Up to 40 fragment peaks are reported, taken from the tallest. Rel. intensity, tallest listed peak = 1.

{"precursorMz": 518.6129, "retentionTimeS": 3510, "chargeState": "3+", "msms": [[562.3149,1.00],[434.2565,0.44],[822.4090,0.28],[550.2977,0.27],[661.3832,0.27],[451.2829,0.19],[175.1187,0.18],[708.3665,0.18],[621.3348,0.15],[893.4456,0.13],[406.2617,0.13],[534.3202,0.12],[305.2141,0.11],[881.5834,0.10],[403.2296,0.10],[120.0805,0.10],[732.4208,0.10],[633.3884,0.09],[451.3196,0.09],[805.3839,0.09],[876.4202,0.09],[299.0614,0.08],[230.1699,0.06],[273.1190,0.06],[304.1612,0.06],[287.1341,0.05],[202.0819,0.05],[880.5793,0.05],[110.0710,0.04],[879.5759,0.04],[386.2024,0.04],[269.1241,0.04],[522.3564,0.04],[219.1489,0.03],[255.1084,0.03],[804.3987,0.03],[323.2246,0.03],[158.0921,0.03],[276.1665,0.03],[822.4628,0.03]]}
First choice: [TMTpro]-EQVANSAFVER
How sure: very strong, 99%
PTMs: a TMTpro tag on the N-terminus
Formula: C61[13C]7H109N17[15N]2O22
Monoisotopic mass: 1552.8170 Da
Error: -0.1 ppm
Share of listed intensity explained: 83%
Cleavages seen: 10 of 10
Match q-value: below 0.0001
From protein: Heat shock protein HSP 90-beta (Hsp90ab1, P11499)
Protein positions: 492-502
Taxon: Mus musculus
Observed mass: 1552.817 Da
Assignments:
* 120.08 = imm F
* 158.09 = y1-NH3
* 175.12 = y1
* 202.08 = int. NS
* 255.11 = int. ANS-H2O
* 273.12 = int. ANS
* 287.13 = y2-NH3
* 304.16 = y2
* 305.21 = cleaved tag
* 386.20 = y3-NH3
* 403.23 = y3
* 406.26 = a1
* 434.26 = b1
* 534.32 = a2
* 550.30 = y4
* 562.31 = b2
* 621.33 = y5
* 633.39 = a3
* 661.38 = b3
* 708.37 = y6
* 732.42 = b4
* 804.40 = y7-H2O
* 805.38 = y7-NH3
* 822.41 = y7
* 876.42 = y8-NH3
* 893.45 = y8

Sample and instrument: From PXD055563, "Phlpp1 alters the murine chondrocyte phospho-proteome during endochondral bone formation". The sample under study is from Mus musculus. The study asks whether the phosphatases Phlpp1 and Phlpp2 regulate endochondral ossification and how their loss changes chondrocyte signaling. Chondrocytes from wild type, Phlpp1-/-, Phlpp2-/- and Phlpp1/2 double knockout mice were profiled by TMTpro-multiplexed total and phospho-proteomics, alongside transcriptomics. Experimental condition: material: chondrocytes; extract: total protein (unenriched); fraction: 05. Proteolysis was carried out with trypsin. Mass spectrometer used: Orbitrap Fusion Lumos.